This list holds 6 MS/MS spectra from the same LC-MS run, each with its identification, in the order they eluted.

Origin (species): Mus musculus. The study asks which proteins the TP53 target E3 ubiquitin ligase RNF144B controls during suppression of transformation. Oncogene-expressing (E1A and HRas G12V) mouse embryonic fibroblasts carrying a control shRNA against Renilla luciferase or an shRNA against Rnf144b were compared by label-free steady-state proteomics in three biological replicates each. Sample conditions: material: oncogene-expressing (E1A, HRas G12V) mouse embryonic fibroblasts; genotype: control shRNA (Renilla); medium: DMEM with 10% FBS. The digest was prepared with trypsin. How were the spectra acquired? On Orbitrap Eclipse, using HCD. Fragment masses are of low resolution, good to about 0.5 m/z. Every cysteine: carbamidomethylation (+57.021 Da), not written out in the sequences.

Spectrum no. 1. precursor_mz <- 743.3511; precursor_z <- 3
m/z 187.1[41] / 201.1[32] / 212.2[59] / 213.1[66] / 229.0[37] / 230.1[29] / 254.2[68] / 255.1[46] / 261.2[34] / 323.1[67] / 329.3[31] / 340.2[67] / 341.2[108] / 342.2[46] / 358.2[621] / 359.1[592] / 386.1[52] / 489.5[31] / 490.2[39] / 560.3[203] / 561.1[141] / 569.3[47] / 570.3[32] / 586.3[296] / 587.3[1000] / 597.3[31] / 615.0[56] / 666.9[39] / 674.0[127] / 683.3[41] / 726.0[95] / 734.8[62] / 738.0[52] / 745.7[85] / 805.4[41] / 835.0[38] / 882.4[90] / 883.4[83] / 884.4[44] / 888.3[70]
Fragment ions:
674.0: y13++
738.0: y14++ +Q
835.0: y16++ +PP
560.3: b4+
329.3: b5++ +P
882.4: b7+ +PQ
Peptide: RFQQPPQPEGEEDASDGGRK (strong, 90%)
Calculated monoisotopic mass: 2227.0254 Da
Precursor mass error: +2.7 ppm
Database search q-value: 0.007
Taxon: Mus musculus
Observed mass: 2227.031 Da

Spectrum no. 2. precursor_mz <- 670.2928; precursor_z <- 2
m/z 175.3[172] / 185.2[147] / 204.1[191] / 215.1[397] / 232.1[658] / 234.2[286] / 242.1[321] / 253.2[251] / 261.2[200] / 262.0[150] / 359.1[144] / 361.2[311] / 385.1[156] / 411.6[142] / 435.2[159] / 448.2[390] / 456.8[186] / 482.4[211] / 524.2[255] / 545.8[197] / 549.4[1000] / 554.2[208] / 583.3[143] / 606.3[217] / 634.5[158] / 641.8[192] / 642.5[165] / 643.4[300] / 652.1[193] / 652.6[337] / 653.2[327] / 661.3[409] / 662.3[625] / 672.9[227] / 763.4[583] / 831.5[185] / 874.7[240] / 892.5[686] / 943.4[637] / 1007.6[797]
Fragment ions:
175.3: y1+ +R
361.2: y3+ +GE
549.4: y5+ +TS
662.3: y6+ +L
763.4: y7+ +T
892.5: y8+ +E
1007.6: y9+ +D
232.1: b2+ +AC
545.8: y10-H2O++
204.1: a2+
448.2: y4+ or b4+
661.3: parent-H2O++
Peptide: ACTDETLTSGER (very strong, 99%)
Calculated monoisotopic mass: 1338.5722 Da
Precursor mass error: -0.8 ppm
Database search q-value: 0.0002
Taxon: Mus musculus
Observed mass: 1338.571 Da

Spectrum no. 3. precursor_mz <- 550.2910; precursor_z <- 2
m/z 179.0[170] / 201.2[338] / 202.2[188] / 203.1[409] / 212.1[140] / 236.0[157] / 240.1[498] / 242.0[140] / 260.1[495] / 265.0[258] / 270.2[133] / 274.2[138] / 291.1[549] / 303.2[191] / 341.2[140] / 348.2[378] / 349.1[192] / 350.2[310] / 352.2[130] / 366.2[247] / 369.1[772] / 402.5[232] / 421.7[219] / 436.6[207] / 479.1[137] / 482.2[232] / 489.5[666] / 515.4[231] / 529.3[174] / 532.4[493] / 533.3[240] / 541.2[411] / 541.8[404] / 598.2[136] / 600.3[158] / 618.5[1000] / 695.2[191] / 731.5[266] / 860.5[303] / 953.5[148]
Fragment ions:
303.2: y2+ +RK
618.5: y5+ +ESV
731.5: y6+ +L
366.2: y6++
860.5: y7+ +E
240.1: b2+ +(pyro)-QQ
369.1: b3+ +E
482.2: b4+ +L
953.5: b8+
600.3: y5-H2O+
352.2: b3-NH3+
212.1: a2+
341.2: a3+
541.2: parent-H2O++
Peptide: (pyro)-QQELESVRK (very strong, 99%)
Calculated monoisotopic mass: 1098.5669 Da
Precursor mass error: +0.5 ppm
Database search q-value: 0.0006
Taxon: Mus musculus
Observed mass: 1098.567 Da

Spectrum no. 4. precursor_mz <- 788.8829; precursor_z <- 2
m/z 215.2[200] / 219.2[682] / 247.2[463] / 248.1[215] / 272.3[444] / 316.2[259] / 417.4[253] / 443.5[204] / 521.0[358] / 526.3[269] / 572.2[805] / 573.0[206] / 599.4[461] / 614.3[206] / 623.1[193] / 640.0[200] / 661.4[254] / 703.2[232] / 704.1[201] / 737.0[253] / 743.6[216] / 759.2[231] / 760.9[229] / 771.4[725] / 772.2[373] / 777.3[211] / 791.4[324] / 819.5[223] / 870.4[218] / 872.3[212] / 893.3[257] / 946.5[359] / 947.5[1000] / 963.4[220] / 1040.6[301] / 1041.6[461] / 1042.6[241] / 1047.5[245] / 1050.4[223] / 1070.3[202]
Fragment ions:
272.3: y2+ +PR
703.2: y7+
946.5: y10+ +GAD
572.2: y12++ +PV
247.2: b2+ +FV
759.2: b8+
316.2: b3-H2O+
417.4: b4-H2O+
219.2: a2+
Peptide: FVSTPVGADGSSAEPR (strong, 90%)
Calculated monoisotopic mass: 1575.7529 Da
Precursor mass error: -1.0 ppm
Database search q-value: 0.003
Taxon: Mus musculus
Observed mass: 1575.751 Da

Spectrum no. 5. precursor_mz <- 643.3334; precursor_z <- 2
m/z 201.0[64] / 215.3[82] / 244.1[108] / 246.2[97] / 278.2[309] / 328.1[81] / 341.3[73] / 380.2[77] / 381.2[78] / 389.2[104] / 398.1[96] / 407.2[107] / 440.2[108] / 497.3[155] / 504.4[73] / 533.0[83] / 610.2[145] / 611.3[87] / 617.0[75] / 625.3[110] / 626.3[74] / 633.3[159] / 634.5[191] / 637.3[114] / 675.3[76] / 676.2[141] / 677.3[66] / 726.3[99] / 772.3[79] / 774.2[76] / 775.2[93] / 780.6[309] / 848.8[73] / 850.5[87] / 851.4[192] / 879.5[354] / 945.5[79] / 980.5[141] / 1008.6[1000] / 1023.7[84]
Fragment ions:
278.2: y2+ +MK
407.2: y3+ +E
945.5: y7+
341.3: b3+ +RIA
504.4: b4+ +Y
633.3: b5+ +E
780.6: b6+ +F
879.5: b7+ +V
1008.6: b8+ +E
389.2: y3-H2O+
634.5: parent-H2O++
Peptide: RIAYEFVEMK (very strong, 99%)
Calculated monoisotopic mass: 1284.6536 Da
Precursor mass error: -1.1 ppm
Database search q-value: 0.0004
Taxon: Mus musculus
Observed mass: 1284.652 Da

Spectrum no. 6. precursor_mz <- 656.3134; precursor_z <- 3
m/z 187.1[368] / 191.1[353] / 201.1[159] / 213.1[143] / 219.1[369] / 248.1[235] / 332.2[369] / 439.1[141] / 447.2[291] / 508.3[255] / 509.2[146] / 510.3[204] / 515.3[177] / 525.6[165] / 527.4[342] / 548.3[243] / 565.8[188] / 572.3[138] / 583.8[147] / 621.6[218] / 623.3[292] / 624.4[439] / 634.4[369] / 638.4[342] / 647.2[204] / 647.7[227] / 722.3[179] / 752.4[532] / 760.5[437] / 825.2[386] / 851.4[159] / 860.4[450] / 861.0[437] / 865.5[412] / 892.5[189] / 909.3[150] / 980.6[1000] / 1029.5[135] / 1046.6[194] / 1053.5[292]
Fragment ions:
508.3: y4+
623.3: y5+ +D
722.3: y6+ +V
892.5: y8+ +GI
447.2: y8++
1029.5: y9+ +H
515.3: y9++
565.8: y10++ +T
760.5: y13++ +FIE
825.2: y14++ +E
860.4: y15++ +A
248.1: b2+ +SC
851.4: y15-H2O++
Peptide: SCAEFIETHGIVDGIYR (very strong, 99%)
Calculated monoisotopic mass: 1965.9255 Da
Precursor mass error: -3.6 ppm
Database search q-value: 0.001
Taxon: Mus musculus
Observed mass: 1965.918 Da